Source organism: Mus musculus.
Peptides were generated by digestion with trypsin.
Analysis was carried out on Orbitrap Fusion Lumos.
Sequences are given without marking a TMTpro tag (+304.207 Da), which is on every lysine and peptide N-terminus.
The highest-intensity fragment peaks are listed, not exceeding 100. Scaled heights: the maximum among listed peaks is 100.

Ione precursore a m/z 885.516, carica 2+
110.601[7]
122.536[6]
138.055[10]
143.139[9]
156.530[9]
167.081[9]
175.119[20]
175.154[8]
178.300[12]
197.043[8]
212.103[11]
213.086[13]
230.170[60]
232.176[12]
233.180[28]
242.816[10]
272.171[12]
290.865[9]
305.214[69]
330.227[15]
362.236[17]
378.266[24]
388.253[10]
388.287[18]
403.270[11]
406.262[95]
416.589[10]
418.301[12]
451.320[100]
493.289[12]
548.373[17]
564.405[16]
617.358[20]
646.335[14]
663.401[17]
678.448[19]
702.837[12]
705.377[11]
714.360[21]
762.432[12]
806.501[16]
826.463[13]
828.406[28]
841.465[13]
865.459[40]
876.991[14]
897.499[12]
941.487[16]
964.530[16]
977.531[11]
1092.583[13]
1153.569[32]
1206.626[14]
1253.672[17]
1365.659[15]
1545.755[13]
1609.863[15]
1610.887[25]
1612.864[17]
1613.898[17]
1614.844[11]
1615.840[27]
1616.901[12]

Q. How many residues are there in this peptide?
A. It contains 11 residues.

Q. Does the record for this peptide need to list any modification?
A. No.

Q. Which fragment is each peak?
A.
mz,ion
451.320,y1 +K
564.405,y2 +L
678.448,y3 +N
806.501,y4 +Q
406.262,b1 +T
493.289,b2 +S
865.459,b6
964.530,b7 +V
1092.583,b8 +Q
1206.626,b9 +N
378.266,a1
876.991,parent-NH3^2+
305.214,intact tag

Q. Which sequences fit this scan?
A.
* TSGTVDVQNLK	99%

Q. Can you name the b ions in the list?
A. b1, b2, b6, b7, b8 and b9.